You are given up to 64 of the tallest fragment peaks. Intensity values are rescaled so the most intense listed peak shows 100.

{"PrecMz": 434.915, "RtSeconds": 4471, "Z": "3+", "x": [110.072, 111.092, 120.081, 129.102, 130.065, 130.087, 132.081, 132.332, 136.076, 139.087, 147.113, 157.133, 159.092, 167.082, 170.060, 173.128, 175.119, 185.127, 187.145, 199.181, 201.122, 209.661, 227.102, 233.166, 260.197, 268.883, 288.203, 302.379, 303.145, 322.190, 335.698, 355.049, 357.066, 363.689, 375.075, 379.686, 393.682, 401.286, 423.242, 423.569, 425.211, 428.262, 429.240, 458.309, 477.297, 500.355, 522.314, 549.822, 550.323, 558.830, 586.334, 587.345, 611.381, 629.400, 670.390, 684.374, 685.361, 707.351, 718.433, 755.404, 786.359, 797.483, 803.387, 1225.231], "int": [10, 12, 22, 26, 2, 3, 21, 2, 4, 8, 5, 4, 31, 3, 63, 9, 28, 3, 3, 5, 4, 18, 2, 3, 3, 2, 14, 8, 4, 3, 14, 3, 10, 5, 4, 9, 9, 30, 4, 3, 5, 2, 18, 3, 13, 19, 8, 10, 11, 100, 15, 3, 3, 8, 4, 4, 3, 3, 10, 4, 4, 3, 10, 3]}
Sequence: WYRAPEVLLR, 99%
Modified residues: none
Formula: C62H95N17O14
Calculated monoisotopic mass: 1301.7244 Da
Intensity explained: 47%
Order not shown by the fragments: A4-P5
Peak labels:
  558.830 y_9(2+)
  159.092 W immonium
  401.286 y_3
  175.119 y_1
  500.355 y_4
  429.240 p-NH3(3+)
  288.203 y_2
  477.297 y_8(2+)
  550.323 y_9-NH3(2+)
  549.822 y_9-H2O(2+)
  803.387 b_6
  393.682 b_6-NH3(2+)
  629.400 y_5
  786.359 b_6-NH3
  136.076 Y immonium
  797.483 y_7
  611.381 y_5-H2O
  227.102 int PE

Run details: Source species: Homo sapiens. Enzymatic digestion was performed using trypsin. Tandem mass spectra were obtained by HCD.